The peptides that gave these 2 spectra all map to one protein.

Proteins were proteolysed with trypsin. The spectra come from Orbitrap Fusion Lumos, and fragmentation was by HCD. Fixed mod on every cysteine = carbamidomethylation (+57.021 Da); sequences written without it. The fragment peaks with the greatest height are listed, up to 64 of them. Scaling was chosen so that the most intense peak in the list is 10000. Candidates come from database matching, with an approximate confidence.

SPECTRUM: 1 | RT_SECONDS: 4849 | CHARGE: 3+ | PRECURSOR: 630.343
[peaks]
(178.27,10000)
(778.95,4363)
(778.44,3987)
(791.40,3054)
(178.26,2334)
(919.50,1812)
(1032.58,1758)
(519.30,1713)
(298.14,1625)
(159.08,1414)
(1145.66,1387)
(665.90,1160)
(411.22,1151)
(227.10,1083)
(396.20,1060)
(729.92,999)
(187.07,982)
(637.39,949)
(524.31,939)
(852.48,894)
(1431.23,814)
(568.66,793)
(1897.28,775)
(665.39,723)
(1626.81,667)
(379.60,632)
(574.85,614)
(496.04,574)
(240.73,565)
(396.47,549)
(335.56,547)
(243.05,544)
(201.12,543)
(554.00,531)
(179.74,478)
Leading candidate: DAFPEAIIIKPSDIFGR
Assignment confidence: 99%
Fragment assignments:
m/z 791.40: y7
m/z 396.20: y7++
m/z 919.50: y8 +K
m/z 1032.58: y9 +I
m/z 1145.66: y10 +I
m/z 665.39: y12++ +AI
m/z 729.92: y13++ +E
m/z 778.44: y14++ +P
m/z 519.30: y14+++
m/z 187.07: b2 +DA
m/z 159.08: a2
m/z 298.14: int(PEA)
m/z 411.22: int(PEAI)
m/z 524.31: int(PEAII)
m/z 637.39: int(PEAIII)
m/z 665.90: y12++ isotope
m/z 778.95: y14++ isotope

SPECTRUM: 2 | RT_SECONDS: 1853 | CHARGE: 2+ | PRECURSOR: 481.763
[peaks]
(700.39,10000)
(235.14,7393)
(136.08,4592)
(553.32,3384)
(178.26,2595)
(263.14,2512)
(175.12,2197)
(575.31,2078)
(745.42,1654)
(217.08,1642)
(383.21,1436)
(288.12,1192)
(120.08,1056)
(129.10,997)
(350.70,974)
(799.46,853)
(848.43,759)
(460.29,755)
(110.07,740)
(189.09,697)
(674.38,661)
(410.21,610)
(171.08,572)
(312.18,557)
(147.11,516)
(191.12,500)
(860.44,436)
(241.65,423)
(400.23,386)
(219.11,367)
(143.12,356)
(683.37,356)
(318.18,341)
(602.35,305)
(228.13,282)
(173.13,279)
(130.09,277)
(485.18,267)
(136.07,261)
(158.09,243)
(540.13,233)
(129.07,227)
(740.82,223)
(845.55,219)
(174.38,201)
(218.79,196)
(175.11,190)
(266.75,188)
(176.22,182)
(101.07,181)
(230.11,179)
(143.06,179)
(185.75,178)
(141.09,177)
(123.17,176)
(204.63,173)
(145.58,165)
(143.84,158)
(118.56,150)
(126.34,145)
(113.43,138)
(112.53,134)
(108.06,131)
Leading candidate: YVFAVAHR
Assignment confidence: 99%
Fragment assignments:
m/z 175.12: y1 +R
m/z 312.18: y2 +H
m/z 383.21: y3 +A
m/z 241.65: y4++ +V
m/z 553.32: y5 +A
m/z 700.39: y6 +F
m/z 350.70: y6++
m/z 799.46: y7 +V
m/z 400.23: y7++
m/z 263.14: b2 +YV
m/z 410.21: b3 +F
m/z 158.09: y1-NH3
m/z 683.37: y6-NH3
m/z 235.14: a2
m/z 191.12: int(FA-CO)
m/z 219.11: int(FA)
m/z 318.18: int(VFA)
m/z 110.07: H immonium
m/z 120.08: F immonium
m/z 136.08: Y immonium

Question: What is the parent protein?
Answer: NADH dehydrogenase [ubiquinone] 1 alpha subcomplex subunit 9, mitochondrial (NDUFA9, A0A096MT44, Papio anubis).

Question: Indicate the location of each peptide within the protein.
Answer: DAFPEAIIIKPSDIFGR (193-209), YVFAVAHR (279-286).

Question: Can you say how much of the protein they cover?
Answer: 7% (25 of 377 residues).